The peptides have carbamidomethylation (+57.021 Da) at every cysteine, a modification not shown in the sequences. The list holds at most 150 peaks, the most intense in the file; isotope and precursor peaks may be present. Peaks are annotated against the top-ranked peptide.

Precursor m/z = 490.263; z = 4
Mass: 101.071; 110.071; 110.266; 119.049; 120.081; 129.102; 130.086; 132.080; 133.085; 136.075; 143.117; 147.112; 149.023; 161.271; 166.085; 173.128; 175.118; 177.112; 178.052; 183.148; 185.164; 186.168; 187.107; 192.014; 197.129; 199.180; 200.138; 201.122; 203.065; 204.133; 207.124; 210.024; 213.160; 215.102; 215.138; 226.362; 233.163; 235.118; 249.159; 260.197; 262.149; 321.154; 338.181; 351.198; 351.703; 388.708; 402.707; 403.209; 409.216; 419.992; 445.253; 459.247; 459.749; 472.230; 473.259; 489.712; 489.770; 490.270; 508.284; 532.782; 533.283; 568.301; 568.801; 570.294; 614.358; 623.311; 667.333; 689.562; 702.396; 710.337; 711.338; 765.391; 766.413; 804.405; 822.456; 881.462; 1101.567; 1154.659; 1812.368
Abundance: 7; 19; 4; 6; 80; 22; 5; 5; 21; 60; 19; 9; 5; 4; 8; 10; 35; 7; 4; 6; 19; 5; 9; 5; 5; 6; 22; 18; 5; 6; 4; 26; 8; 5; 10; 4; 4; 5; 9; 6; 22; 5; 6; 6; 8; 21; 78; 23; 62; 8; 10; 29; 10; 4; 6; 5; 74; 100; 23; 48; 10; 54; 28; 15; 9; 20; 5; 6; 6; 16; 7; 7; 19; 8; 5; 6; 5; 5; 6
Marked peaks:
y1	175.118
y2	338.181
y3	409.216
y4	508.284
y5	623.311
y6	710.337
b5	570.294
b7	804.405
b7 2+	402.707
b8 2+	459.247
b9 2+	532.782
b10 2+	568.301
y2-NH3	321.154
y4-H2O	490.270
internal-IS-CO	173.128
internal-DV-CO	187.107
internal-IS	201.122
internal-SD	203.065
internal-PH-CO	207.124
internal-DV	215.102
internal-PH	235.118
Imm-H	110.071
Imm-F	120.081
Imm-Y	136.075
b7 2+ isotope	403.209
b8 2+ isotope	459.749
b9 2+ isotope	533.283
b10 2+ isotope	568.801
y6 isotope	711.338
Peptide: RNEVAPHIFAISDVAYR [0.99]
Modified residues: none | Formula: C88H136N26O25 | Matched intensity: 61% | Bonds covered: 11 of 16 | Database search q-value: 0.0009 | Protein match: Myosin-2 heavy chain (mhcA, P08799) | Position in protein: 148-164 | Precursor neutral mass: 1957.023 Da | Stretches of unproven order: R1-A5, P6-H7

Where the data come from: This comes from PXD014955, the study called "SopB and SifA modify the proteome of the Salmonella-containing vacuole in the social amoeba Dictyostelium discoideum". Organisms in this study: Dictyostelium discoideum and Salmonella enterica subsp. enterica serovar Typhimurium str. 14028S. Conditions of this sample: fraction: gel slice 2. Enzyme used for proteolysis: trypsin. Note that the data were acquired on Q Exactive with HCD fragmentation.